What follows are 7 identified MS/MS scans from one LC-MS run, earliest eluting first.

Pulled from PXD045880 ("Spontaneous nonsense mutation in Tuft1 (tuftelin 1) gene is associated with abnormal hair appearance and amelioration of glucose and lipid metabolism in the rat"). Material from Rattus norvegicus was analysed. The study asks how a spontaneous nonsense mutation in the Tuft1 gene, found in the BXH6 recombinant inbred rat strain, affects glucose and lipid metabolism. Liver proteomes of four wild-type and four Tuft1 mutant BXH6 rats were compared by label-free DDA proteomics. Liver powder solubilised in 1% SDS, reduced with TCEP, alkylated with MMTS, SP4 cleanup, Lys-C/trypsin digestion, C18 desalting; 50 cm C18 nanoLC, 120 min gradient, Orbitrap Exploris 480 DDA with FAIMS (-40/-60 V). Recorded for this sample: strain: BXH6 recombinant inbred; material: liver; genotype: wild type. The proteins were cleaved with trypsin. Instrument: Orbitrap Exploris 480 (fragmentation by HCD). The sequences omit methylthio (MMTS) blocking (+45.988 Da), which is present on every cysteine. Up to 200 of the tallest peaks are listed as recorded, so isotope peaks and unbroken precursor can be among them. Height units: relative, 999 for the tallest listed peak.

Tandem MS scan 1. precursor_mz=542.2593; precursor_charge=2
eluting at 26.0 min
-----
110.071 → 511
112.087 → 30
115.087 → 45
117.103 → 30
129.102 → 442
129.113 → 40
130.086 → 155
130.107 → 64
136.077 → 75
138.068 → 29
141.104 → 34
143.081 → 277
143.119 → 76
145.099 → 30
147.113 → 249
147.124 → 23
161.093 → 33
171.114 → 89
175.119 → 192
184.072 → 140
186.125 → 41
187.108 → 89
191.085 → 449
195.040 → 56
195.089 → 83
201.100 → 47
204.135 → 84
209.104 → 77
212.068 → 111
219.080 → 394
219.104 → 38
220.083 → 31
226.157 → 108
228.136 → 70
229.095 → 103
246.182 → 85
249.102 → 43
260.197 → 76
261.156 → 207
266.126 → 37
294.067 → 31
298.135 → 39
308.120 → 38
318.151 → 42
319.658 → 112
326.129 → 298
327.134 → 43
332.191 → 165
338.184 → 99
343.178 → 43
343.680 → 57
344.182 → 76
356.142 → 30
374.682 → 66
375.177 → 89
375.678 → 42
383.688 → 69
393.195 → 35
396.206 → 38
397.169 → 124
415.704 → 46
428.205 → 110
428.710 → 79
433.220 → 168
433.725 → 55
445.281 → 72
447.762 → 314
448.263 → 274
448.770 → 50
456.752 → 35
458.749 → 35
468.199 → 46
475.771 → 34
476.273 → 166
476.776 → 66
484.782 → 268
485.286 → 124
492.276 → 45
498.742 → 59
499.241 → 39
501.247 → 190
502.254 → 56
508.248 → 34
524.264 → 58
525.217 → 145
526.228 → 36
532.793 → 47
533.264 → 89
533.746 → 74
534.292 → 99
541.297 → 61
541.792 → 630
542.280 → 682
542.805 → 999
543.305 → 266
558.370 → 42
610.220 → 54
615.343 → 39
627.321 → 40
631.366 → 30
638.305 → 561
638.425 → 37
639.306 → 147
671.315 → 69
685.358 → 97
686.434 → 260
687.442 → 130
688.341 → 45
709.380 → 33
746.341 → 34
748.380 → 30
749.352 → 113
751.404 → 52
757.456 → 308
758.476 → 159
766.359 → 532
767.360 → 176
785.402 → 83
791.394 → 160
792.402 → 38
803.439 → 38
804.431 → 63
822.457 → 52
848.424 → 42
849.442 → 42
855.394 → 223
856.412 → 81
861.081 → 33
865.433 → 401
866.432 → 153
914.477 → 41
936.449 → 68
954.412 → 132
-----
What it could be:
#1 SMVQHYYR - 0.99
Modified residues: none
Formula: C48H70N14O13S
Calculated monoisotopic mass: 1082.4967 Da
Matched intensity: 31%
Species: Rattus norvegicus
Precursor neutral mass: 1082.504 Da
Stretches of unproven order: none
Interpreted peaks: 110.07 = H immonium, 112.09 = R-NH3 immonium, 129.11 = R immonium, 136.08 = Y immonium, 175.12 = y1, 191.09 = a2, 219.08 = b2, 220.08 = b2 isotope, 318.15 = b3, 319.66 = y4(2+), 338.18 = y2, 375.18 = y5-NH3(2+), 375.68 = y5-NH3(2+) isotope, 383.69 = y5(2+), 428.21 = b4-H2O, 433.22 = y6(2+), 433.73 = y6(2+) isotope, 498.74 = y7(2+), 499.24 = y7(2+) isotope, 501.25 = y3, 502.25 = y3 isotope, 533.75 = prec-NH3(2+), 638.31 = y4, 639.31 = y4 isotope, 746.34 = b6, 749.35 = y5-NH3, 766.36 = y5, 767.36 = y5 isotope, 848.42 = y6-NH3, 865.43 = y6, 866.43 = y6 isotope

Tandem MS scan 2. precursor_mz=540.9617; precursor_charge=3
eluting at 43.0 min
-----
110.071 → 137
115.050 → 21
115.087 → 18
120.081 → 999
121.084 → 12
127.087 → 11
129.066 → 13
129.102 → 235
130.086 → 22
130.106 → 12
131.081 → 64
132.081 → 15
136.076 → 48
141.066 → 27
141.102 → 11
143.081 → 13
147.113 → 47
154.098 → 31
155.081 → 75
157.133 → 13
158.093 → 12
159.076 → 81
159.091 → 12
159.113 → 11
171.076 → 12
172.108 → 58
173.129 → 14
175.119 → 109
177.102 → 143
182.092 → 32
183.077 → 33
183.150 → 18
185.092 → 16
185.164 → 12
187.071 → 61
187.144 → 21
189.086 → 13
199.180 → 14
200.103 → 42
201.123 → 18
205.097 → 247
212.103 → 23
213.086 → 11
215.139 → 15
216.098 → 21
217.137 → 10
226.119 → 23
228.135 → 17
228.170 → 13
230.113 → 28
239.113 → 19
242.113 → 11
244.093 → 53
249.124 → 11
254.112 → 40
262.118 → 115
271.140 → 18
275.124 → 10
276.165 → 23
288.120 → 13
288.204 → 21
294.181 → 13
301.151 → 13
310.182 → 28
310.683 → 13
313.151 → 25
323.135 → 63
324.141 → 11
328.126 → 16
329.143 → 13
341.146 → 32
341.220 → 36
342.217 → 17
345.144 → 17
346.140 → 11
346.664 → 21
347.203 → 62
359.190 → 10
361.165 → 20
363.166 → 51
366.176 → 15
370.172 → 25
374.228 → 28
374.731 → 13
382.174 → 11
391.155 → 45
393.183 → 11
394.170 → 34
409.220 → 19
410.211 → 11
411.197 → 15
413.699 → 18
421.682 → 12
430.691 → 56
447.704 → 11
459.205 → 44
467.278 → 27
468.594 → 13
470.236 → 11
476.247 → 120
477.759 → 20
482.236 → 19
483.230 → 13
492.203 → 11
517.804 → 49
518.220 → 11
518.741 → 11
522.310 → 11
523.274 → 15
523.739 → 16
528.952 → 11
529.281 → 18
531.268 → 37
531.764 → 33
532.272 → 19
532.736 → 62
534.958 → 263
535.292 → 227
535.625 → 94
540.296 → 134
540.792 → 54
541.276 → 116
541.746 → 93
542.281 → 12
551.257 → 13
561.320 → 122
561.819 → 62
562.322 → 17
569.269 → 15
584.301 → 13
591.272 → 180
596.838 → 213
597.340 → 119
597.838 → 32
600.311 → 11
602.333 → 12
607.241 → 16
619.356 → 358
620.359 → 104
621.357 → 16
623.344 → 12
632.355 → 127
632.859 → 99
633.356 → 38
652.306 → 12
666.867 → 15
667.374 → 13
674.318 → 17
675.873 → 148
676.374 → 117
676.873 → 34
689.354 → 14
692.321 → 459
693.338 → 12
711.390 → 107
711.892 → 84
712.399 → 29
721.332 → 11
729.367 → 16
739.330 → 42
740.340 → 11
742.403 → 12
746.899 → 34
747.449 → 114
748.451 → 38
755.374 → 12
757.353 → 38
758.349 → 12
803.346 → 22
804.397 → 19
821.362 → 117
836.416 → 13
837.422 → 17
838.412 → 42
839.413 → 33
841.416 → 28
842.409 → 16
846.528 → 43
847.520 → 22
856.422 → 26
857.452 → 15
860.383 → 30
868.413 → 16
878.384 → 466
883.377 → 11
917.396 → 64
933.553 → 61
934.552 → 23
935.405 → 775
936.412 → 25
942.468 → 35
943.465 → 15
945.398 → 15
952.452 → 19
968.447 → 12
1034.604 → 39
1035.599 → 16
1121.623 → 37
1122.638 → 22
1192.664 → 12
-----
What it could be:
#1 QAASAASTSVKPIFSR - 0.99
Modified residues: none
Formula: C70H117N21O23
Calculated monoisotopic mass: 1619.8631 Da
Matched intensity: 43%
Species: Rattus norvegicus
Precursor neutral mass: 1619.863 Da
Stretches of unproven order: Q1-A2, F14-S15
Interpreted peaks: 120.08 = F immonium, 121.08 = F immonium isotope, 158.09 = y1-NH3, 172.11 = a2, 175.12 = y1, 182.09 = b2-H2O, 183.08 = b2-NH3, 200.10 = b2, 212.10 = internal AAS-H2O, 230.11 = internal AAS, 254.11 = b3-NH3, 271.14 = b3, 301.15 = internal AASA, 310.18 = y5(2+), 310.68 = y5(2+) isotope, 341.15 = b4-NH3, 374.23 = y6(2+), 374.73 = y6(2+) isotope, 409.22 = y3, 411.20 = b5-H2O, 467.28 = y8(2+), 482.24 = b6-H2O, 517.80 = y9(2+), 522.31 = y4, 534.96 = prec-H2O(3+), 535.29 = prec-H2O(3+) isotope, 535.63 = prec-H2O(3+) 2nd isotope, 561.32 = y10(2+), 561.82 = y10(2+) isotope, 562.32 = y10(2+) 2nd isotope, 569.27 = b7-H2O, 596.84 = y11(2+), 597.34 = y11(2+) isotope, 597.84 = y11(2+) 2nd isotope, 602.33 = y5-NH3, 619.36 = y5, 620.36 = y5 isotope, 621.36 = y5 2nd isotope, 632.36 = y12(2+), 632.86 = y12(2+) isotope, 633.36 = y12(2+) 2nd isotope, 666.87 = y13-H2O(2+), 667.37 = y13-H2O(2+) isotope, 675.87 = y13(2+), 676.37 = y13(2+) isotope, 676.87 = y13(2+) 2nd isotope, 711.39 = y14(2+), 711.89 = y14(2+) isotope, 712.40 = y14(2+) 2nd isotope, 747.45 = y6, 748.45 = y6 isotope, 757.35 = b9-H2O, 846.53 = y7, 856.42 = b10-H2O, 933.55 = y8, 934.55 = y8 isotope, 1034.60 = y9, 1035.60 = y9 isotope, 1121.62 = y10, 1192.66 = y11

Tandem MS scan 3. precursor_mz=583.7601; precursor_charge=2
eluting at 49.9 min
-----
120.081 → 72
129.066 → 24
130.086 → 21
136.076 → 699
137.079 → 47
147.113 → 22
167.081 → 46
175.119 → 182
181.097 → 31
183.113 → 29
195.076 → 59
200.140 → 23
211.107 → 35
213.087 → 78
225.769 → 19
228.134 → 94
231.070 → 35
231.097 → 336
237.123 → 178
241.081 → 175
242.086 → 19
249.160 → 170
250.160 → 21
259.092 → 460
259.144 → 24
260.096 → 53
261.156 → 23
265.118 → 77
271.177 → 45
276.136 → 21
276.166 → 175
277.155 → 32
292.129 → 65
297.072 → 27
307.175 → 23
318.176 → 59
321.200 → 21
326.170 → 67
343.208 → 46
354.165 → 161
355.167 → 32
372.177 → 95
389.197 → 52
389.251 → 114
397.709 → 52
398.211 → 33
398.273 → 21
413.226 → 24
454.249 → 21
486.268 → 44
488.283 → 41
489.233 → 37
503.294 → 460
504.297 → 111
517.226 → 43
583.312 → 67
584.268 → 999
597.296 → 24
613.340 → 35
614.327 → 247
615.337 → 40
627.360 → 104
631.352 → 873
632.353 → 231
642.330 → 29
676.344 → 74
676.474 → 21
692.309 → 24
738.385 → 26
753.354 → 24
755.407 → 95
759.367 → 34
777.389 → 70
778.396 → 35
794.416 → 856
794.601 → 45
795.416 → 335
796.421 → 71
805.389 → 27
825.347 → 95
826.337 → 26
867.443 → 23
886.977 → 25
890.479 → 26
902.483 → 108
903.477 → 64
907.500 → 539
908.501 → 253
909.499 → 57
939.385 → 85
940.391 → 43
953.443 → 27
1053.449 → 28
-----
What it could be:
#1 LNNCGMGIGGGK - 0.90
Modified residues: only the fixed ones
Formula: C45H79N15O15S3
Calculated monoisotopic mass: 1165.5042 Da
Matched intensity: 6%
Precursor neutral mass: 1165.506 Da
Stretches of unproven order: L1-N2, G5-M6, G7-I8
Interpreted peaks: 130.09 = y1-NH3, 147.11 = y1, 200.14 = a2, 211.11 = b2-NH3, 228.13 = b2, 261.16 = y3, 318.18 = y4, 488.28 = y6, 676.34 = y8, 825.35 = y9, 939.39 = y10, 940.39 = y10 isotope
Likely interfering peptide: EELYQNLTR, charge 2, m/z 583.30; its peaks: 175.12 = y1, 259.09 = b2, 276.17 = y2, 372.18 = b3, 389.25 = y3, 503.29 = y4, 631.35 = y5, 794.42 = y6, 907.50 = y7

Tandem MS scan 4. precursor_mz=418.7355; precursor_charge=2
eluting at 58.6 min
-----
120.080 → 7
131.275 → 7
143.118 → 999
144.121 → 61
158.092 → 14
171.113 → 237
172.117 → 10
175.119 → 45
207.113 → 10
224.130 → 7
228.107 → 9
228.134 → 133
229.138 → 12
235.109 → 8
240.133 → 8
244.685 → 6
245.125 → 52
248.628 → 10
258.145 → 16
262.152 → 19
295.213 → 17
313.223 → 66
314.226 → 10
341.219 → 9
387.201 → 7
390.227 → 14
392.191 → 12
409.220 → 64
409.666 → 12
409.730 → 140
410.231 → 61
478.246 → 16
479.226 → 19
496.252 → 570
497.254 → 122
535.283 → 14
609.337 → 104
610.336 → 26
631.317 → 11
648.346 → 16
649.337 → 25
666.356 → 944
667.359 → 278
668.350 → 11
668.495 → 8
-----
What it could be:
#1 GLGISFSR - 0.99
Modified residues: none
Formula: C37H61N11O11
Calculated monoisotopic mass: 835.4552 Da
Matched intensity: 97%
Species: Rattus norvegicus
Precursor neutral mass: 835.456 Da
Stretches of unproven order: none
Interpreted peaks: 120.08 = F immonium, 143.12 = a2, 144.12 = a2 isotope, 158.09 = y1-NH3, 171.11 = b2, 172.12 = b2 isotope, 175.12 = y1, 207.11 = internal SF-CO, 228.13 = b3, 229.14 = b3 isotope, 235.11 = internal SF, 240.13 = internal GIS-H2O, 245.13 = y2-NH3, 248.63 = y4(2+), 258.15 = internal GIS, 262.15 = y2, 313.22 = a4, 314.23 = a4 isotope, 341.22 = b4, 390.23 = y7(2+), 392.19 = y3-NH3, 409.22 = y3, 409.73 = prec-H2O(2+), 410.23 = prec-H2O(2+) isotope, 478.25 = y4-H2O, 479.23 = y4-NH3, 496.25 = y4, 497.25 = y4 isotope, 609.34 = y5, 610.34 = y5 isotope, 648.35 = y6-H2O, 649.34 = y6-NH3, 666.36 = y6, 667.36 = y6 isotope

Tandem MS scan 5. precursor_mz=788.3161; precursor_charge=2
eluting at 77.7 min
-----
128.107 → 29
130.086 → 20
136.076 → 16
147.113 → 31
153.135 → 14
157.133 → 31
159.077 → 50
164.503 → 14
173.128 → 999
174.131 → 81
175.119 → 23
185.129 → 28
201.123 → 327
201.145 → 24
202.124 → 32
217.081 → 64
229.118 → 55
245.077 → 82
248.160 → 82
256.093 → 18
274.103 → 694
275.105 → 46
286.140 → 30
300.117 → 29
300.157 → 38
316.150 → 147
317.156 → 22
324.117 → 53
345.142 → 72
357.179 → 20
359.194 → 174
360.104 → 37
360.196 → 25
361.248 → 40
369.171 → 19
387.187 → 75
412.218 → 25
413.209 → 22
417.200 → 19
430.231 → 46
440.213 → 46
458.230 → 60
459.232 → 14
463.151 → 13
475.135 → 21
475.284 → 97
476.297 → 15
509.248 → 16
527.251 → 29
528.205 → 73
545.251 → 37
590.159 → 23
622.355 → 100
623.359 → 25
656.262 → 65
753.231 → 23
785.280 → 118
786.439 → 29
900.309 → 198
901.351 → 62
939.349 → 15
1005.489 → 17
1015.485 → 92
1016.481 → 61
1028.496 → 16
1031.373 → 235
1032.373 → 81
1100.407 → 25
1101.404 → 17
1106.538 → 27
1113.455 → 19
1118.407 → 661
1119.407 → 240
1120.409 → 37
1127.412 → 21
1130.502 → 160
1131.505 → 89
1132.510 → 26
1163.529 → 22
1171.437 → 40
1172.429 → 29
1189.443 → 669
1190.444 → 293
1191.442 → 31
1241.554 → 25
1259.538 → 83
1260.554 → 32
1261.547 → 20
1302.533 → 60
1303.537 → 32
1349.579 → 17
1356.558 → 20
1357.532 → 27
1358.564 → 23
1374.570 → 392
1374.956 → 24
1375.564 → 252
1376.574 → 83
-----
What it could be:
#1 TGDIASMDEQGFCR - 0.99
Modified residues: only the fixed ones
Formula: C62H98N18O24S3
Calculated monoisotopic mass: 1574.6163 Da
Matched intensity: 50%
Precursor neutral mass: 1574.618 Da
Stretches of unproven order: T1-G2, M7-E9, G11-F12
Interpreted peaks: 157.13 = internal IA-CO, 159.08 = b2, 175.12 = y1, 185.13 = internal IA, 217.08 = internal DE-CO, 229.12 = internal DI, 245.08 = internal DE, 256.09 = b3-H2O, 274.10 = b3, 275.11 = b3 isotope, 286.14 = internal GDI, 300.16 = internal DIA, 324.12 = y2, 357.18 = internal GDIA, 359.19 = a4, 360.20 = a4 isotope, 369.17 = b4-H2O, 387.19 = b4, 430.23 = a5, 440.21 = b5-H2O, 458.23 = b5, 459.23 = b5 isotope, 463.15 = internal SMDE, 527.25 = b6-H2O, 528.21 = y4, 545.25 = b6, 656.26 = y5, 1031.37 = y8, 1032.37 = y8 isotope, 1100.41 = y9-H2O, 1101.40 = y9-H2O isotope, 1118.41 = y9, 1119.41 = y9 isotope, 1120.41 = y9 2nd isotope, 1171.44 = y10-H2O, 1189.44 = y10, 1190.44 = y10 isotope, 1191.44 = y10 2nd isotope, 1302.53 = y11, 1303.54 = y11 isotope
Likely interfering peptide: SIDEDDDYFNLTK, charge 2, m/z 787.85; its peaks: 147.11 = y1, 201.12 = b2, 248.16 = y2, 316.15 = b3, 361.25 = y3, 475.28 = y4, 622.36 = y5, 1130.50 = y9, 1259.54 = y10, 1374.57 = y11

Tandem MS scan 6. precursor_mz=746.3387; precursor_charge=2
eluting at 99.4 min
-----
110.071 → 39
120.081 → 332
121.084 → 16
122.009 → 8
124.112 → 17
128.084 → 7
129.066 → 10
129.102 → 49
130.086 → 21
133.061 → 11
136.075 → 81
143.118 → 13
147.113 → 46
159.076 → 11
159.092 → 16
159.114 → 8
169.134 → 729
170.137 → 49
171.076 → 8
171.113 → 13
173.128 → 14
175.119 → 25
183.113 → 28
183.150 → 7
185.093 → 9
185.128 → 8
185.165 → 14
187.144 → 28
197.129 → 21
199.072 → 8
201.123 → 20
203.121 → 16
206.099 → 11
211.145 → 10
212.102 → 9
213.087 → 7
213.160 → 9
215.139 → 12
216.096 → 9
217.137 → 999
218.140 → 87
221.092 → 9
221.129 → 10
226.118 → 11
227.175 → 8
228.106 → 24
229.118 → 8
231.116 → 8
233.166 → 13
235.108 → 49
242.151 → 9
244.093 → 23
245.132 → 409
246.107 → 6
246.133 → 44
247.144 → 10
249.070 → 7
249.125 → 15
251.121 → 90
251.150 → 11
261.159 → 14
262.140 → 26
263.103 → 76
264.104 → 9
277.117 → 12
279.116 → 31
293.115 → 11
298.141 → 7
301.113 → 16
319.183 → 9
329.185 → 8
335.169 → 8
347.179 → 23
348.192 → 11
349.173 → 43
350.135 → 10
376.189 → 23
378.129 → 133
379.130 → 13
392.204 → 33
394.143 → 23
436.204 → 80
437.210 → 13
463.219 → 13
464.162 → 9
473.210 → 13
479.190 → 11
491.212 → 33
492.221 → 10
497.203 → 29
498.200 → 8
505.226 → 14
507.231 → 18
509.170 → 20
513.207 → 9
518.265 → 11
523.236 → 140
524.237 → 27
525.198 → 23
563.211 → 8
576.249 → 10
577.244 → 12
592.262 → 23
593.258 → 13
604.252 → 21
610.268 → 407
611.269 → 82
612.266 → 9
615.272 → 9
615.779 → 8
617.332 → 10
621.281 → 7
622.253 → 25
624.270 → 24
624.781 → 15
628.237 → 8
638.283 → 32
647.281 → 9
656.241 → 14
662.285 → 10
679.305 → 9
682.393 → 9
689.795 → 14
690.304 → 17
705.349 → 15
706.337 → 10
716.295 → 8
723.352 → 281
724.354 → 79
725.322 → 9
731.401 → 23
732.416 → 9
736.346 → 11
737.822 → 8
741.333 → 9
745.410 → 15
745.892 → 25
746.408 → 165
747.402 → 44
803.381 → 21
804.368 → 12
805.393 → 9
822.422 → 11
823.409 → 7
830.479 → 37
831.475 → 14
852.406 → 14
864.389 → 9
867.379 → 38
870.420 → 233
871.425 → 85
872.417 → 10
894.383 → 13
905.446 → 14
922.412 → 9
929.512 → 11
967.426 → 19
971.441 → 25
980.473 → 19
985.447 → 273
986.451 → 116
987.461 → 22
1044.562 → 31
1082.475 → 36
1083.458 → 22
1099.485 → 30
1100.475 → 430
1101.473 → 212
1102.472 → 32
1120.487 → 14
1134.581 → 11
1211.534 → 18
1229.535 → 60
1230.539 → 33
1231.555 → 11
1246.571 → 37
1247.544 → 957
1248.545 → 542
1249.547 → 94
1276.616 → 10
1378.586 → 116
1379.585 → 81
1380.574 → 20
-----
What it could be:
#1 IMFECNDGYILK - 0.98
Modified residues: only the fixed ones
Formula: C66H102N14O19S3
Calculated monoisotopic mass: 1490.6608 Da
Matched intensity: 50%
Species: Rattus norvegicus
Precursor neutral mass: 1490.663 Da
Stretches of unproven order: C5-L11
Interpreted peaks: 120.08 = F immonium, 121.08 = F immonium isotope, 129.10 = y1-H2O, 130.09 = y1-NH3, 136.08 = Y immonium, 147.11 = y1, 217.14 = a2, 218.14 = a2 isotope, 221.09 = internal GY, 227.18 = internal IL, 245.13 = b2, 246.13 = b2 isotope, 249.13 = internal FE-CO, 251.12 = internal MF-CO, 277.12 = internal FE, 279.12 = internal MF, 392.20 = b3, 615.27 = y10-H2O(2+), 615.78 = y10-H2O(2+) isotope, 624.27 = y10(2+), 689.80 = y11(2+), 737.82 = prec-NH3(2+), 971.44 = y8, 1083.46 = y9-NH3, 1100.48 = y9, 1101.47 = y9 isotope, 1102.47 = y9 2nd isotope, 1229.54 = y10-H2O, 1230.54 = y10-H2O isotope, 1247.54 = y10, 1248.55 = y10 isotope, 1249.55 = y10 2nd isotope, 1378.59 = y11, 1379.59 = y11 isotope

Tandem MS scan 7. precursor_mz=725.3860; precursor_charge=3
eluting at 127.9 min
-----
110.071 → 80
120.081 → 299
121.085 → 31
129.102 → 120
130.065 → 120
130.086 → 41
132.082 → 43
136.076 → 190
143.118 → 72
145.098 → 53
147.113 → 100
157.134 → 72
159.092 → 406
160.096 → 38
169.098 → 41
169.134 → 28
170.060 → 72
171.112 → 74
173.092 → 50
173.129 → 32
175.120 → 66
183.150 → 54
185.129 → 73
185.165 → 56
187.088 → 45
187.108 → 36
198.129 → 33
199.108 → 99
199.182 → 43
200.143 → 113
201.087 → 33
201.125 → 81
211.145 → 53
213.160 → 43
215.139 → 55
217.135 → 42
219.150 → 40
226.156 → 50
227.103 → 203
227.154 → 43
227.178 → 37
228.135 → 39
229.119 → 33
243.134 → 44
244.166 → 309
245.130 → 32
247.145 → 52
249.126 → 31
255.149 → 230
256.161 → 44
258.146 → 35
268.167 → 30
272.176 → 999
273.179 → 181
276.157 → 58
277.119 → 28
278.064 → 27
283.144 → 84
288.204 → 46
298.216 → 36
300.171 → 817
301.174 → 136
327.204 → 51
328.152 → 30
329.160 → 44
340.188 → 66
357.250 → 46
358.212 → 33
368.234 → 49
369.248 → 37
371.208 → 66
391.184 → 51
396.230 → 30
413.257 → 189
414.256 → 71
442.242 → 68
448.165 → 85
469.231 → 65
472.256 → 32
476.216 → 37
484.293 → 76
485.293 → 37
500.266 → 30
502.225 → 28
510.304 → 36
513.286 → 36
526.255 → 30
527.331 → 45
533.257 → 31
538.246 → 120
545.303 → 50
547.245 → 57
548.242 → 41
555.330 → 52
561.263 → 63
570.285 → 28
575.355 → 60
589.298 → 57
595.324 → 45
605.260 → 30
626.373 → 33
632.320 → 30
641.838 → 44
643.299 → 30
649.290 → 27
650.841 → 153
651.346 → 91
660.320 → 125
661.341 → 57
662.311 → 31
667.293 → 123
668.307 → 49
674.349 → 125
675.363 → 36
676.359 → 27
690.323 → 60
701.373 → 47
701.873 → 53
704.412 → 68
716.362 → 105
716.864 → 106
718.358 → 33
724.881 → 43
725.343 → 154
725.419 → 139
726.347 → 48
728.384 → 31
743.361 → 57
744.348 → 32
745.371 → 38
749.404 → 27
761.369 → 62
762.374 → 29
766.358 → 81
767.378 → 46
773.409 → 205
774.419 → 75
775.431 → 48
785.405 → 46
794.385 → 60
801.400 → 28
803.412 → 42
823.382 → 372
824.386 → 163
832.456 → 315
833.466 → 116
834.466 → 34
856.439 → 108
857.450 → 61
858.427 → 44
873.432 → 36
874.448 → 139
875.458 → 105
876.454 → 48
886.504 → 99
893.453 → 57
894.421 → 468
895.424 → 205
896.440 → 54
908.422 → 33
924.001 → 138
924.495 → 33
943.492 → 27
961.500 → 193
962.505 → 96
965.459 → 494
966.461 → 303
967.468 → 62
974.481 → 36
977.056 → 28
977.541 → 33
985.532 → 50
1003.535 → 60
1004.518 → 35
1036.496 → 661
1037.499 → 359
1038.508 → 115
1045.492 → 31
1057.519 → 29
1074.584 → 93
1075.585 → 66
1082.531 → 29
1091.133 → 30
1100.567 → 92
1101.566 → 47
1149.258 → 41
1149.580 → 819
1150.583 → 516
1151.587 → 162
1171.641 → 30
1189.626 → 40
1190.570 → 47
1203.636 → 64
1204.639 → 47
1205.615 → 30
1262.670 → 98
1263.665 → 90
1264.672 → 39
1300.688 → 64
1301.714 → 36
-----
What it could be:
#1 LGCQIVLTPELEGAEFALPK - 0.90
Modified residues: only the fixed ones
Formula: C98H160N22O29S2
Calculated monoisotopic mass: 2173.1163 Da
Matched intensity: 22%
Precursor neutral mass: 2173.136 Da
Stretches of unproven order: L1-G2, C3-Q4, G13-A14, F16-A17
Interpreted peaks: 120.08 = F immonium, 121.09 = F immonium isotope, 129.10 = y1-H2O, 130.09 = y1-NH3, 143.12 = a2, 147.11 = y1, 171.11 = b2, 226.16 = y2-H2O, 244.17 = y2, 328.15 = internal TPE, 340.19 = internal PEL, 357.25 = y3, 448.17 = b4, 469.23 = internal PELE, 472.26 = y9-H2O(2+), 533.26 = a5, 561.26 = b5, 575.36 = y5, 641.84 = y12-H2O(2+), 643.30 = b6-NH3, 650.84 = y12(2+), 651.35 = y12(2+) isotope, 660.32 = b6, 701.37 = y13(2+), 701.87 = y13(2+) isotope, 704.41 = y6, 749.40 = y14-NH3(2+), 773.41 = b7, 774.42 = b7 isotope, 832.46 = y8, 833.47 = y8 isotope, 834.47 = y8 2nd isotope, 856.44 = b8-H2O, 874.45 = b8, 875.46 = b8 isotope, 876.45 = b8 2nd isotope, 943.49 = y9-H2O, 961.50 = y9, 962.51 = y9 isotope, 1074.58 = y10, 1075.59 = y10 isotope, 1082.53 = b10-H2O, 1100.57 = b10, 1101.57 = b10 isotope, 1203.64 = y11, 1204.64 = y11 isotope, 1300.69 = y12
Likely interfering peptide: WLLAAAGVEFDEK, charge 2, m/z 724.88; its peaks: 276.16 = y2, 300.17 = b2, 391.18 = y3, 413.26 = b3, 484.29 = b4, 555.33 = b5, 667.29 = y5, 766.36 = y6, 823.38 = y7, 894.42 = y8, 965.46 = y9, 1036.50 = y10, 1149.58 = y11, 1262.67 = y12